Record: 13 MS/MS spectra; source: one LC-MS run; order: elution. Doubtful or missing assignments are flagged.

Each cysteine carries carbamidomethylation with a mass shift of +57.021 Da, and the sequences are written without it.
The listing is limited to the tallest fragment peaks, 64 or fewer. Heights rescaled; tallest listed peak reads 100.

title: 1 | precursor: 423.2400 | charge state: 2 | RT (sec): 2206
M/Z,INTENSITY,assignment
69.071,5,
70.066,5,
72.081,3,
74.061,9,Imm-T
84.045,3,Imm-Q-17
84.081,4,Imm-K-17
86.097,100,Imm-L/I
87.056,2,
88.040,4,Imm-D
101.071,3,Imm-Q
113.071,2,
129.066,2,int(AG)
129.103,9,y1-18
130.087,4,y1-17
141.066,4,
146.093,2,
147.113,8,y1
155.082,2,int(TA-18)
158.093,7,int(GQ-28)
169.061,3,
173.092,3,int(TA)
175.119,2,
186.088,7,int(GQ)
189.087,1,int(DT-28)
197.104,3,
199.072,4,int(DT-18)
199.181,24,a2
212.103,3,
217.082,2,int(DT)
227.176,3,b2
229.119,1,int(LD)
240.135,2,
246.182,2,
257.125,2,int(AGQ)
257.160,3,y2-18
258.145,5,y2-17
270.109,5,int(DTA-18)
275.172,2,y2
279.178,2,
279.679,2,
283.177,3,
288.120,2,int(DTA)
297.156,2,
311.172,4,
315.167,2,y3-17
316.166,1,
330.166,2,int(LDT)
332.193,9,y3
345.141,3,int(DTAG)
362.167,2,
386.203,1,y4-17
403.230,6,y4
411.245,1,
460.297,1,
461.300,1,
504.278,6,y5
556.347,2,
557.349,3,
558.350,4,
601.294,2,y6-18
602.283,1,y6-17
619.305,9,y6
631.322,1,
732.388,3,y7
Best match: ILDTAGQK 0.99
Modified residues: none
Elemental formula: C36H64N10O13
Error: +0.0 ppm
Observed mass: 844.465 Da

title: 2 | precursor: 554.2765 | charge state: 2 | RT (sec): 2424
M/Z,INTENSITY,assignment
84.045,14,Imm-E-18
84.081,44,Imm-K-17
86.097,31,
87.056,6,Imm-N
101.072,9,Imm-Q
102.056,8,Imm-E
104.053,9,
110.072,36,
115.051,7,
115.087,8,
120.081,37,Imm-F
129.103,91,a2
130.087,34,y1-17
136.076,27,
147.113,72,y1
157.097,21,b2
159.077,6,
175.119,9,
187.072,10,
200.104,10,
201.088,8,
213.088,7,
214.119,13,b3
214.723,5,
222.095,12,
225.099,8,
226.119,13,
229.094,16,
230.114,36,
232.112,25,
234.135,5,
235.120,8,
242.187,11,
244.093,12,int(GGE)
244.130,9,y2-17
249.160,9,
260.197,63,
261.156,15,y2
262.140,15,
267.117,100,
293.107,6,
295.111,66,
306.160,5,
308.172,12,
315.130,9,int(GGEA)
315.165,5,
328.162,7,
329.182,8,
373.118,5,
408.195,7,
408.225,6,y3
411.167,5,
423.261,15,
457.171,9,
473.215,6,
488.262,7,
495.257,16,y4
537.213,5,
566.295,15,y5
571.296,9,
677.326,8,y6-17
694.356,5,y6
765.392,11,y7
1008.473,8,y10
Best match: VGGEAQASFNK 0.99
Modified residues: none
Elemental formula: C47H74N14O17
Error: +2.5 ppm
Observed mass: 1106.538 Da

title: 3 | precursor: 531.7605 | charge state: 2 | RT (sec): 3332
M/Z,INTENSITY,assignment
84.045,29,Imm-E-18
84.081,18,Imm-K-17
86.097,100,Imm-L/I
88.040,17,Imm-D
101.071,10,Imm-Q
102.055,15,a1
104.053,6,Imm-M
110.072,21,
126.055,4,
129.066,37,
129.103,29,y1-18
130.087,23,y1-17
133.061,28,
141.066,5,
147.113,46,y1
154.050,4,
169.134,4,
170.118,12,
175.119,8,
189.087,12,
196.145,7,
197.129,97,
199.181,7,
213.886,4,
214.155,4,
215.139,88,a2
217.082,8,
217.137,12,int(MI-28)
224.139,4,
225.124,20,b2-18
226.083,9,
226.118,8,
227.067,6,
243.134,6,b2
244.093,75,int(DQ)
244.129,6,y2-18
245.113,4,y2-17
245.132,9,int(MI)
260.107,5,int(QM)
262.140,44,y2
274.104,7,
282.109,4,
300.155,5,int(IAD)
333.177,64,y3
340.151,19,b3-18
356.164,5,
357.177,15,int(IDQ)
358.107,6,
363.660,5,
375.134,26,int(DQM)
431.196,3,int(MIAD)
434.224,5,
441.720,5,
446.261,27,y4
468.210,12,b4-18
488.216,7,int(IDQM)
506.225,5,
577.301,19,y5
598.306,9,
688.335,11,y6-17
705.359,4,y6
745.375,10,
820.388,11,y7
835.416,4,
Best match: EIDQMIADK 0.99
Modified residues: none
Elemental formula: C44H75N11O17S
Error: +0.1 ppm
Observed mass: 1061.506 Da

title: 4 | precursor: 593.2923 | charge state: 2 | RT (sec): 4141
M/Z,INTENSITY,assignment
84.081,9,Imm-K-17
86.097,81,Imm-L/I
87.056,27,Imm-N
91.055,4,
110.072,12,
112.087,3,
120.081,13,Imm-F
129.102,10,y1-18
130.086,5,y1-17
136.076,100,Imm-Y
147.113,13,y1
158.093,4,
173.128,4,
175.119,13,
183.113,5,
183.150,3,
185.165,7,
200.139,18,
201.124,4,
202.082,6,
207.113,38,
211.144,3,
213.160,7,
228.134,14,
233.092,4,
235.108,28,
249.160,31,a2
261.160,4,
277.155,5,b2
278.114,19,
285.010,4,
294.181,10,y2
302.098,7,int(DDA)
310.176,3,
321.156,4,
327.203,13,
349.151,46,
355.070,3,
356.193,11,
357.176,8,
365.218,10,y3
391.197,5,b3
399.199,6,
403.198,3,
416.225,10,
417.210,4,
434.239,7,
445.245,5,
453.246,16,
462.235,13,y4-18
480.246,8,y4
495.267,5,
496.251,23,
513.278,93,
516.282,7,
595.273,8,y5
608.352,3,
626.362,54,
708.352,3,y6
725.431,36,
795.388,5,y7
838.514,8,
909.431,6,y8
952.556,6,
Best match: IYNSIDDAFK 0.99
Modified residues: none
Elemental formula: C54H80N12O18
Error: -1.1 ppm
Observed mass: 1184.570 Da
Likely interfering peptide: AYNLVIPPSGR, 2+, precursor 593.83. Ions: y1 175.119, b2 235.108, b3 349.151, y4 416.225, y5 513.278, y6 626.362, y7 725.431, y8 838.514, y9 952.556

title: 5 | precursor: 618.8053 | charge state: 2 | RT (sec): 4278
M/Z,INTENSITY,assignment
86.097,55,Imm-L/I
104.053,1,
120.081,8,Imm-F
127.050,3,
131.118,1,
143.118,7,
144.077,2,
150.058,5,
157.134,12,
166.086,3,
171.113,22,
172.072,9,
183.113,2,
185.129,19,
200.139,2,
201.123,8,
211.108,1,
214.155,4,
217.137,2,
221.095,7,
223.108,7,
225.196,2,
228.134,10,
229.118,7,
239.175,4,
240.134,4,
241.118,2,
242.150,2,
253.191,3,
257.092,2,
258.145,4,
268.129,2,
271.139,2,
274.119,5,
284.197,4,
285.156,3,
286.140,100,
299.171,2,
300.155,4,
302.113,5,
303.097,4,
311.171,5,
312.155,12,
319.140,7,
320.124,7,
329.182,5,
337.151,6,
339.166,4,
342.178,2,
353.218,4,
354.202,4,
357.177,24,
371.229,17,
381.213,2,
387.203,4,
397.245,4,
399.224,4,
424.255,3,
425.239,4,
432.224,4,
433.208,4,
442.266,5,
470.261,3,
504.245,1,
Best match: FDENACVIIR 0.60; alternatively none of these 0.40
Observed mass: 1235.596 Da

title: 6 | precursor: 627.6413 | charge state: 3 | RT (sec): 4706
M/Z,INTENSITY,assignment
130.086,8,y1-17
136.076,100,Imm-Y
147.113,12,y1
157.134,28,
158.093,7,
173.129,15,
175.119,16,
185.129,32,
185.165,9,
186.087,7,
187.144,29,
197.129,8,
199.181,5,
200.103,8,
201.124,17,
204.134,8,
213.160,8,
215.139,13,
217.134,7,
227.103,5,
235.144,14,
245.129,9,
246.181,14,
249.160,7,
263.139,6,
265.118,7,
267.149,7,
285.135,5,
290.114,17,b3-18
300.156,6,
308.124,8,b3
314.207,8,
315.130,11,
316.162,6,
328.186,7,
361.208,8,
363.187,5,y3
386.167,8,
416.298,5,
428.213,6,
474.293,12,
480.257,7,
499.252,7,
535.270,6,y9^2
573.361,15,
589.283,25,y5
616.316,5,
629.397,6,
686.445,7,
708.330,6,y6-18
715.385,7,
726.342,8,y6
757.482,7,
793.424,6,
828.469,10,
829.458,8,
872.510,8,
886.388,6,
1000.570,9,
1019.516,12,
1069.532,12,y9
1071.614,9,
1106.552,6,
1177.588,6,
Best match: GSYIVYEPFVHPETDK 0.90
Modified residues: none
Elemental formula: C88H125N19O27
Error: +1.5 ppm
Observed mass: 1879.902 Da
Likely interfering peptide: IAAGADAIVLDVK, 2+, precursor 628.36. Ions: b2 185.129, y2 246.181, y3 361.208, y4 474.293, b6 499.252, y5 573.361, y6 686.445, y7 757.482, y8 872.510, y10 1000.570

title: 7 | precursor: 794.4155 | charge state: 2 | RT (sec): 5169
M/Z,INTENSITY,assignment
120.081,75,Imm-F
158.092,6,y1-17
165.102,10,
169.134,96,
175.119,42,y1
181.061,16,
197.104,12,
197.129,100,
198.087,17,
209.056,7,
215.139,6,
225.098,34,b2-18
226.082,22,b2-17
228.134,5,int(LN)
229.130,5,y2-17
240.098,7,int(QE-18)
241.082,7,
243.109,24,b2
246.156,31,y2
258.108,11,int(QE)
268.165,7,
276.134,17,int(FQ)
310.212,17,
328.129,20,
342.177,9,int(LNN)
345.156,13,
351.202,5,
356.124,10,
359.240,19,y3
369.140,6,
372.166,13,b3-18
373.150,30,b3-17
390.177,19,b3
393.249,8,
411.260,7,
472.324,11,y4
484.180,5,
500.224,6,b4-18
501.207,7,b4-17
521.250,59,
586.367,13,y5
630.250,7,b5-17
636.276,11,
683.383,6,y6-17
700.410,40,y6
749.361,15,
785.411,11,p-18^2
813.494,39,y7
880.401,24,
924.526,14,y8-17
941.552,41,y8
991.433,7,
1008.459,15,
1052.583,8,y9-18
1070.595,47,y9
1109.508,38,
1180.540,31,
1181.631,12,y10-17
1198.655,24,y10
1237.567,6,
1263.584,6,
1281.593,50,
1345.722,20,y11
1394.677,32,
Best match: QNFQEQLNNLIAR 0.99
Modified residues: none
Elemental formula: C68H110N22O22
Error: -0.0 ppm
Observed mass: 1586.816 Da

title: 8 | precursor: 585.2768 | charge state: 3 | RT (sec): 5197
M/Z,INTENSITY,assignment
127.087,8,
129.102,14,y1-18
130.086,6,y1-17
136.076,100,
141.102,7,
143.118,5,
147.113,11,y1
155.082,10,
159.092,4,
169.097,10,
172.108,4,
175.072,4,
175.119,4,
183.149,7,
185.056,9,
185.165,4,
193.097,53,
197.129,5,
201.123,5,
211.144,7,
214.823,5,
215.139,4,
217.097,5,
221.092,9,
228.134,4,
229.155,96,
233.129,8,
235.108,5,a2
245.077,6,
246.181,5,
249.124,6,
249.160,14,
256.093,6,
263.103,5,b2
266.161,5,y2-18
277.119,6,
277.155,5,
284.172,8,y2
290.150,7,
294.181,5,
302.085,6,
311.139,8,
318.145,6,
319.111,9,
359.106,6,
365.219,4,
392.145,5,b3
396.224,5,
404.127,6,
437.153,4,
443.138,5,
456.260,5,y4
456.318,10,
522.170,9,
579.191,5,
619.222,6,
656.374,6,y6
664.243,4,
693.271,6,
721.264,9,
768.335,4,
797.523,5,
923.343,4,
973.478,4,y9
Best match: FDEFEIDAMSITAHK 0.90
Modified residues: none
Elemental formula: C78H116N18O26S
Error: +3.2 ppm
Observed mass: 1752.809 Da

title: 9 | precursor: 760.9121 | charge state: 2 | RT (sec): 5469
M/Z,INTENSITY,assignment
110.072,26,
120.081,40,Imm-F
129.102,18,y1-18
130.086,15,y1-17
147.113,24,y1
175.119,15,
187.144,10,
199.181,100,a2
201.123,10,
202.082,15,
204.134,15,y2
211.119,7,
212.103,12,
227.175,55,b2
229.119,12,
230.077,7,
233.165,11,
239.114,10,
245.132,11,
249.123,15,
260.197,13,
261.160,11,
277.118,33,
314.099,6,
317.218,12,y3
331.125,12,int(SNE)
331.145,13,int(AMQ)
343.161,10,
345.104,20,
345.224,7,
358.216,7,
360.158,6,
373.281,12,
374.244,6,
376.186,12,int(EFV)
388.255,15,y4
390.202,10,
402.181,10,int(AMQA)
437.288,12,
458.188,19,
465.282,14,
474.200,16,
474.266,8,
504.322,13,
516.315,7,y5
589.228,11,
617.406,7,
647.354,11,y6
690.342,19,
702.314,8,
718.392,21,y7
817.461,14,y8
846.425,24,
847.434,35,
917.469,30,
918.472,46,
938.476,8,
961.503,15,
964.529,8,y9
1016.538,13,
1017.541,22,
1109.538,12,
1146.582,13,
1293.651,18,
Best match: LLSNEFVAMQALGK 0.99
Modified residues: none
Elemental formula: C68H113N17O20S
Error: +1.8 ppm
Observed mass: 1519.810 Da
Likely interfering peptide: ILFEVAGVSEEVAR, 2+, precursor 759.91. Ions: y1 175.119, y3 345.224, b3 374.244, y4 474.266, y6 690.342, y9 917.469, y10 1016.538

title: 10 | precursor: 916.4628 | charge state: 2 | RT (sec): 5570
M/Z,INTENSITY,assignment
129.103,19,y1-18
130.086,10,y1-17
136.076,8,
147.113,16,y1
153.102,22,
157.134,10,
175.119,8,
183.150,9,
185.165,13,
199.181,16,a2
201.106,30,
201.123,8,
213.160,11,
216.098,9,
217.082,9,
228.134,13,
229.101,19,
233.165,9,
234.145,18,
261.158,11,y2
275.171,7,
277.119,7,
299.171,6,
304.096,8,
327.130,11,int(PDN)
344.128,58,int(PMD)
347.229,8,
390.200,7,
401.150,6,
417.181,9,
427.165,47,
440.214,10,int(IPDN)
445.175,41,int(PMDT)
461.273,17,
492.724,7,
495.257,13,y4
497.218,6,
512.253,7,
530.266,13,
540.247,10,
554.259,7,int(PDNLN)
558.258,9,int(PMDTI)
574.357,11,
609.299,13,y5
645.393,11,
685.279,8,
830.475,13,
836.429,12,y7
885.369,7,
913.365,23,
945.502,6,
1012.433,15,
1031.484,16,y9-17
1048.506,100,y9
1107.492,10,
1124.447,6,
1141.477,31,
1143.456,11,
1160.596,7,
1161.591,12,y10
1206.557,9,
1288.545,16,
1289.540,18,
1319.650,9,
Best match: LIPMDTIPDNLNSFNK 0.90
Modified residues: none
Elemental formula: C81H130N20O26S
Error: -4.1 ppm
Observed mass: 1830.911 Da

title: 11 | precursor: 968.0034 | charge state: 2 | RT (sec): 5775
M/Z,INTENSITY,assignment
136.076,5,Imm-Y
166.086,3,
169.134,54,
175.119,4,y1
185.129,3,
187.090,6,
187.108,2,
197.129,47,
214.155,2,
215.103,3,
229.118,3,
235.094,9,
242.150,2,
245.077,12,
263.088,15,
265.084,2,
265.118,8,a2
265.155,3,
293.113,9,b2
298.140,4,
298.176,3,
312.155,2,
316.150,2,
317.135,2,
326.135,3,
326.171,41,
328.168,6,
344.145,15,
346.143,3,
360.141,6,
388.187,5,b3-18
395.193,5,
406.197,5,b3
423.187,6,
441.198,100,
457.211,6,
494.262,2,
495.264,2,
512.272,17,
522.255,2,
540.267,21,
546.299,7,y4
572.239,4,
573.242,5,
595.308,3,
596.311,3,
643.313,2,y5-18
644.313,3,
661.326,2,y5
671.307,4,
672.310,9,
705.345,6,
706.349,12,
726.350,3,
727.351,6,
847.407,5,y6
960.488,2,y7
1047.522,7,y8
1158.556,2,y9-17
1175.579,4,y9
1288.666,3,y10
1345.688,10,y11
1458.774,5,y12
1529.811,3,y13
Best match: EYLALGLQSIWDENKR 0.99
Modified residues: none
Elemental formula: C87H135N23O27
Error: +1.3 ppm
Observed mass: 1933.992 Da

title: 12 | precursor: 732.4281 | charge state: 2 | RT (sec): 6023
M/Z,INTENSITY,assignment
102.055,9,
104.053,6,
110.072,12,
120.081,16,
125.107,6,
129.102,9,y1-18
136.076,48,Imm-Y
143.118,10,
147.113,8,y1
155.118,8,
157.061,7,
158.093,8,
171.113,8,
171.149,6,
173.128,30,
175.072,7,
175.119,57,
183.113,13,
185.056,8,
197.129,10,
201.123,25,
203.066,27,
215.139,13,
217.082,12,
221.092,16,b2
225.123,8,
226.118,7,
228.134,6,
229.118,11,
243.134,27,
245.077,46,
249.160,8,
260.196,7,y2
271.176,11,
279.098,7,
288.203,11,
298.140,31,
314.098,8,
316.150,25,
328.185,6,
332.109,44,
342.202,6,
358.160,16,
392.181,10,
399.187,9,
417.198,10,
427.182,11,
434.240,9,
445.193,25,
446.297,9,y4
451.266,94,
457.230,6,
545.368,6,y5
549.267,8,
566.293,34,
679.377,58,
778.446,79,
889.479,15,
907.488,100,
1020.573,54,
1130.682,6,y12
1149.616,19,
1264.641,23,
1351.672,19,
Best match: YGLGSSAAVLVSVIK 0.90
Modified residues: none
Elemental formula: C67H114N16O20
Error: +1.4 ppm
Observed mass: 1462.842 Da
Likely interfering peptide: LSDELEVLDYIR, 2+, precursor 732.88. Ions: y1 175.119, b2 201.123, y2 288.203, b3 316.150, b4 445.193, y3 451.266, y4 566.293, y5 679.377, y6 778.446, y7 907.488, y8 1020.573, y9 1149.616, y10 1264.641, y11 1351.672

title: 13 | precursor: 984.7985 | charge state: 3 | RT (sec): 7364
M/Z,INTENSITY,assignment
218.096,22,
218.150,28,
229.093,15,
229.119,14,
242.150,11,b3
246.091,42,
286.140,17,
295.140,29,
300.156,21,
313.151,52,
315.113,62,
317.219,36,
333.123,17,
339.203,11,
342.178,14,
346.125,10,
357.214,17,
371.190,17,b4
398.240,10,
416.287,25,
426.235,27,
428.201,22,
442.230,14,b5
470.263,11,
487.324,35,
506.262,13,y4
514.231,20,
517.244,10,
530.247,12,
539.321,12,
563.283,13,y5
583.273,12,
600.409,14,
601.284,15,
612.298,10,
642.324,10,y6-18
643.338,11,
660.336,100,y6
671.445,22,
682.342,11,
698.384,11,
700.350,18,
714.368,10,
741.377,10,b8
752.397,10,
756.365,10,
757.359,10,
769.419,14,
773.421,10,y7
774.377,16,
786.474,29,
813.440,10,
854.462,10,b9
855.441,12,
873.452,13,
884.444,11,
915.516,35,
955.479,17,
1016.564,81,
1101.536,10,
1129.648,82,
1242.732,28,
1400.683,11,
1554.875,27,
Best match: AAVEAIADLIDSSELNEDYCIPGPFDK 0.90
Modified residues: only the fixed ones
Elemental formula: C129H198N30O47S
Error: -0.3 ppm
Observed mass: 2951.374 Da

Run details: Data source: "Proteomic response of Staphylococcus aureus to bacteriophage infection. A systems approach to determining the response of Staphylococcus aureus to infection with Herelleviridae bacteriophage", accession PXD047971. The sample was prepared from Staphylococcus aureus. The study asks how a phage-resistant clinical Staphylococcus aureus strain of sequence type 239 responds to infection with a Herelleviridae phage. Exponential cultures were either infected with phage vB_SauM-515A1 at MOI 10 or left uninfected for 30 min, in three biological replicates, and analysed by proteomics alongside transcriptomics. Recorded for this sample: strain: SA191REV (sequence type 239); material: cells; medium: LB. Proteins were proteolysed with trypsin. Instrument for these spectra: Q Exactive HF.